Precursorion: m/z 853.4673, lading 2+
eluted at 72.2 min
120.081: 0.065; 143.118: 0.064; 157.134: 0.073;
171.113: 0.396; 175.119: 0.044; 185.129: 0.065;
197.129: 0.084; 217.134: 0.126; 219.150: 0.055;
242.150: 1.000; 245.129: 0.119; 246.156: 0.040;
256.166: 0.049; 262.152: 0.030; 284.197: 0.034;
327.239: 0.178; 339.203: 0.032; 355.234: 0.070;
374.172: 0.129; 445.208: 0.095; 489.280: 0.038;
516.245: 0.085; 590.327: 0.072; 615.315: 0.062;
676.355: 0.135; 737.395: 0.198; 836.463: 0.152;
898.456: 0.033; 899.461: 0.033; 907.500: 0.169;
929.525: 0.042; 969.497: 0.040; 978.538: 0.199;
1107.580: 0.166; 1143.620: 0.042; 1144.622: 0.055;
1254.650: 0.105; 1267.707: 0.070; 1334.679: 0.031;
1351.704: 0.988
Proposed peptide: VAALPFEAAVFTNLSR [confident, 99%]
Molecular formula: C79H124N20O22
Share of listed intensity explained: 90%
Cleavages seen: 13 of 15
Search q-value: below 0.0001
Source protein: UDP-N-acetylmuramoyl-L-alanyl-D-glutamate--2,6-diaminopimelate ligase (murE, Q7N142)
Protein positions: 194-209
Peak assignments: {"imm. F": 120.081, "a2": 143.118, "AL-28 internal": 157.134, "b2": 171.113, "y1": 175.119, "AL internal": 185.129, "PF-28 internal": 217.134, "b3": 242.150, "PF internal": 245.129, "AAL internal": 256.166, "y2": 262.152, "a4": 327.239, "b4": 355.234, "PFE internal": 374.172, "PFEA internal": 445.208, "y4": 489.280, "PFEAA internal": 516.245, "y5": 590.327, "PFEAAV internal": 615.315, "y12^2": 676.355, "y6": 737.395, "y7": 836.463, "y8": 907.500, "y9": 978.538, "y10": 1107.580, "y11": 1254.650, "y12-17": 1334.679, "y12": 1351.704}

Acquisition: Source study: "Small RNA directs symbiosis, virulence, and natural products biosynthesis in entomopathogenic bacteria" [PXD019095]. Sample source (organism): Photorhabdus laumondii. enzyme=trypsin. Spectrometer: Q Exactive.